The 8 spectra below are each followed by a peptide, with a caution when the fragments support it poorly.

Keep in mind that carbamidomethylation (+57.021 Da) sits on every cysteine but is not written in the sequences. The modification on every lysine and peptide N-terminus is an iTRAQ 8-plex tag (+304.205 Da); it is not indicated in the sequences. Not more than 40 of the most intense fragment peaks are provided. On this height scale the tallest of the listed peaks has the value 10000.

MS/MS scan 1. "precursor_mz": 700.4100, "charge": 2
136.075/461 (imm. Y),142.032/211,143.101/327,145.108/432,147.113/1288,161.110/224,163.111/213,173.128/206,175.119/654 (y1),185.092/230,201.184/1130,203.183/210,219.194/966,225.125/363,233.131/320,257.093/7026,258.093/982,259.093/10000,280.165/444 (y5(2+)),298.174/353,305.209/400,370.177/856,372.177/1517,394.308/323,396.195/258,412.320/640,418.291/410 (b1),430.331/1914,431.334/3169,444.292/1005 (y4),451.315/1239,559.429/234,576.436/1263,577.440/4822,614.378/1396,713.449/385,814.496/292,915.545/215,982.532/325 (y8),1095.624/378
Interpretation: IYIFDGLVR (45%)
Observed mass: 1398.805 Da

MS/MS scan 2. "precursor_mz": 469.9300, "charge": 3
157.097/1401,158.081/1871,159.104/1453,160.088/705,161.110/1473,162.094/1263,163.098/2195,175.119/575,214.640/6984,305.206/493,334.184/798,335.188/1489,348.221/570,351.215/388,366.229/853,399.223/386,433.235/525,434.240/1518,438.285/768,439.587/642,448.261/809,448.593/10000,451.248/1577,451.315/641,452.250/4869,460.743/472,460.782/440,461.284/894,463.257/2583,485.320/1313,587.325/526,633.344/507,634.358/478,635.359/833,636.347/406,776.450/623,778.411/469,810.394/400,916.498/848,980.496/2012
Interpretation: unknown
Observed mass: 1406.768 Da

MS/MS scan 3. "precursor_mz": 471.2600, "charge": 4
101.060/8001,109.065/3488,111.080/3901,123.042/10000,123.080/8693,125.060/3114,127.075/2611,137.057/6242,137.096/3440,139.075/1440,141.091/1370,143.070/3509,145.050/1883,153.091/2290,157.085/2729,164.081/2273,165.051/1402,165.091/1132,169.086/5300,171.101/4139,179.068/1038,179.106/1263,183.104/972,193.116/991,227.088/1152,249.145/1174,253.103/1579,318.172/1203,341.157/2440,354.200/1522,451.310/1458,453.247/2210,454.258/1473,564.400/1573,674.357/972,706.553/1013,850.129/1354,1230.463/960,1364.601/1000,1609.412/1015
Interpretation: unidentified
Observed mass: 1881.011 Da

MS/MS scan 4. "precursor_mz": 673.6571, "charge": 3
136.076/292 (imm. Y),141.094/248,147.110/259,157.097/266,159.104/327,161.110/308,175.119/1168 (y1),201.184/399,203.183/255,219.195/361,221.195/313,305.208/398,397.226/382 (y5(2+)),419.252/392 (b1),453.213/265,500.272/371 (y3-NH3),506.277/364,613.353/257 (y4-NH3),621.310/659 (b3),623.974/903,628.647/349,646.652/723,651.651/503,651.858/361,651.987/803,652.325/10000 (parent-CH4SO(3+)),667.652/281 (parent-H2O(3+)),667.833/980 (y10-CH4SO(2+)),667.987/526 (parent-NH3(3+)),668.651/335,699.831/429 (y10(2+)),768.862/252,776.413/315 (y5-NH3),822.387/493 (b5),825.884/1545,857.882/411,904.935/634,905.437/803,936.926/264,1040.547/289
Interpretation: NSDSNM[Oxidation]QEYIWRR (85%)
Modified residues: oxidation on M6
Elemental formula: C78[13C]7H131N26[15N]O28S
Calculated mass: 2017.9583 Da
Organism: Phaeodactylum tricornutum
Observed mass: 2017.949 Da

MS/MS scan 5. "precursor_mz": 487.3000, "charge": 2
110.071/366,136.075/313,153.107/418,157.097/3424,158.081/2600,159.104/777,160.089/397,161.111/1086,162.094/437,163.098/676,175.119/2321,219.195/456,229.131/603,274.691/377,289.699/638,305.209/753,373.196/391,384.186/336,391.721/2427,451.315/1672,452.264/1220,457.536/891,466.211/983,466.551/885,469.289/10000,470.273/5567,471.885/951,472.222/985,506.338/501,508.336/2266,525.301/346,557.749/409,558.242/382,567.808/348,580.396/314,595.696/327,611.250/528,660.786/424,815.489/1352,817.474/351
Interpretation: no peptide assigned
Observed mass: 972.585 Da

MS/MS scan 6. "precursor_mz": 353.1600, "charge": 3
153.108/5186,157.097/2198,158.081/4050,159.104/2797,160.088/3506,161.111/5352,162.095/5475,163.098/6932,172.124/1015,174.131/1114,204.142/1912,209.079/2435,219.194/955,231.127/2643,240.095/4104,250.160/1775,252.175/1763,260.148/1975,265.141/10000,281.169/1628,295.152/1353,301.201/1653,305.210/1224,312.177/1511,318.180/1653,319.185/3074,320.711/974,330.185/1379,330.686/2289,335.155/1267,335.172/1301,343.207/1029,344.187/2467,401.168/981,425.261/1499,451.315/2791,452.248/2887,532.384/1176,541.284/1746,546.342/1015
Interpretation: no reliable match
Observed mass: 1056.458 Da

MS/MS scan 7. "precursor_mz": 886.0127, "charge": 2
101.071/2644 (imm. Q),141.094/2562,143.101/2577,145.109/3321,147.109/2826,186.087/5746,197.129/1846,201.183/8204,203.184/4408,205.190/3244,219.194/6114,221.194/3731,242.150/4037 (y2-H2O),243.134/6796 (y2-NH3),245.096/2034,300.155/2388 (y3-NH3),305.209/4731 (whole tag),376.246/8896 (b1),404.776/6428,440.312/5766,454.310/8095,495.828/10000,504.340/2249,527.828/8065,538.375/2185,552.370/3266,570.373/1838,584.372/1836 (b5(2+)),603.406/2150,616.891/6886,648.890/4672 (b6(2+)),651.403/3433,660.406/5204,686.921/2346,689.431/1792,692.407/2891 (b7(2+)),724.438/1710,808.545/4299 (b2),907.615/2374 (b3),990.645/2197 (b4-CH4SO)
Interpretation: AKVM[Oxidation]IESAGQL (90%)
Modified residues: oxidation on M4
Elemental formula: C63[13C]14H135N19[15N]2O23S
Calculated mass: 1770.0171 Da
Organism: Phaeodactylum tricornutum
Observed mass: 1770.011 Da

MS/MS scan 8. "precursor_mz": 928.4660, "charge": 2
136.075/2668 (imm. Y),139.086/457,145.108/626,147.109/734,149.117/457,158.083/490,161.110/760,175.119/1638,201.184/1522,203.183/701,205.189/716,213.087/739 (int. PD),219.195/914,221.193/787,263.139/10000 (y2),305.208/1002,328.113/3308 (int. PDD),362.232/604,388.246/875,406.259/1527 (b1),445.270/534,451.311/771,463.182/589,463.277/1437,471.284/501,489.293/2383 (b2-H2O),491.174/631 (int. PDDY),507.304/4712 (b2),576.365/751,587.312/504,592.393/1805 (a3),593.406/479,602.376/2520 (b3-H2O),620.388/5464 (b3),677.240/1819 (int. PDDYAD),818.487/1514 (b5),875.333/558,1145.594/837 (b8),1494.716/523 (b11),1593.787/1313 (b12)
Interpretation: TTIPTPDDYADVPF (95%)
Modified residues: only the fixed ones
Elemental formula: C78[13C]7H126N17[15N]O28
Calculated mass: 1854.9194 Da
Organism: Phaeodactylum tricornutum
Observed mass: 1854.917 Da

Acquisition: Species of origin: Phaeodactylum tricornutum. The protein sample was treated with trypsin for digestion. Recorded on LTQ Orbitrap Velos.